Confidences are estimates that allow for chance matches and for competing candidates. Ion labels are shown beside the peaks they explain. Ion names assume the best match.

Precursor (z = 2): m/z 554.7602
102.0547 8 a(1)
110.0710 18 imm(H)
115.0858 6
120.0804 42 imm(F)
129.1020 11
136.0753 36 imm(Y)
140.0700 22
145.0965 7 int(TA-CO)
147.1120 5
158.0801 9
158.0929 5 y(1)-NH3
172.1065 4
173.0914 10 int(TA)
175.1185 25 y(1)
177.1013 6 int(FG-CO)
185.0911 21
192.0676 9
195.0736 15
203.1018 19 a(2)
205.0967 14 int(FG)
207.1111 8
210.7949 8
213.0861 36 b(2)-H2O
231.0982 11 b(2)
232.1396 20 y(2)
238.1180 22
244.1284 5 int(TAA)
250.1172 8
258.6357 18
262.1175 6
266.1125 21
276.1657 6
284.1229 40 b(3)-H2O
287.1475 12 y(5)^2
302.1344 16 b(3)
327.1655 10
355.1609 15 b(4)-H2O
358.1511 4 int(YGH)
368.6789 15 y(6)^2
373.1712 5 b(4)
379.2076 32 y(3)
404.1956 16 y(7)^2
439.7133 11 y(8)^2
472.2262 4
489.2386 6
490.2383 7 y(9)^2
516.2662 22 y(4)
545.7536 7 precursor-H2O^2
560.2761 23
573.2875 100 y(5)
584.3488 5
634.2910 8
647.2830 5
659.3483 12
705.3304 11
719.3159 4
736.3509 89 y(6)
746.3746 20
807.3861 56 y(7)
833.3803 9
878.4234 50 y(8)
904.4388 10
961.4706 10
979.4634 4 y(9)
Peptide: ETAAYGHFGR (prob. 99%)
PTMs: none
Intensity explained: 70%
Bond coverage: 9 of 9
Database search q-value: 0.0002

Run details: The peptides result from digestion with trypsin. Instrument = Q Exactive HF.